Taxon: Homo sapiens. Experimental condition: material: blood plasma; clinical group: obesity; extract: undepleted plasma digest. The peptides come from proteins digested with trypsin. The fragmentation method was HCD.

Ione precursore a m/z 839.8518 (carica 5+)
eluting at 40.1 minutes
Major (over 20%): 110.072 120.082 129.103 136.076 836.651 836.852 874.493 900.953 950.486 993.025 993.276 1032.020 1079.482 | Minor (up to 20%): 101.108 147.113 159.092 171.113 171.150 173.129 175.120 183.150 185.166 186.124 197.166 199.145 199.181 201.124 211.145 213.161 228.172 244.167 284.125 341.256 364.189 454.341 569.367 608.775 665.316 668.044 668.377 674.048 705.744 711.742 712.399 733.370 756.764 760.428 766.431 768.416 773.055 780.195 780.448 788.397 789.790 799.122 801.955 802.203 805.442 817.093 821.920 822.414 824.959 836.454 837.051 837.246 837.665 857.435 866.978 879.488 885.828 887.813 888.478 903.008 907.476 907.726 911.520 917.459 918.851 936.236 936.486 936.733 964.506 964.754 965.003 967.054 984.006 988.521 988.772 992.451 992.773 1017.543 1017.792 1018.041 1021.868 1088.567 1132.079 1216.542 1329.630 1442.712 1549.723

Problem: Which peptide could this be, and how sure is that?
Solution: KVLLDGVQNPRAEDLVGKSLYVSATVILHSGSDMVQAER - secure

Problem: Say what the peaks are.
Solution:
mz,ion
900.953,y17++
874.493,b16++
836.852,prec-NH3^5 iso2
1032.020,y19++
950.486,y18++
1079.482,y10+
836.651,prec-NH3^5 iso1
110.072,imm. H
136.076,imm. Y
608.775,y11++
1216.542,y11+
836.454,prec-NH3^5
837.051,prec-NH3^5 iso3
992.451,y9+
1132.079,y21++
903.008,b17++
824.959,b15++
768.416,b14++
228.172,b2+
1088.567,y20++
175.120,y1+
674.048,b19+++
967.054,b18++
857.435,y16++
1329.630,y12+
711.742,b20+++
822.414,y15++ iso1
569.367,b5+
454.341,b4+
665.316,y12++
341.256,b3+
799.122,b22+++
733.370,y6+
821.920,y15++
101.108,a1+
364.189,int(SLY)
211.145,b2-NH3+
1442.712,y13+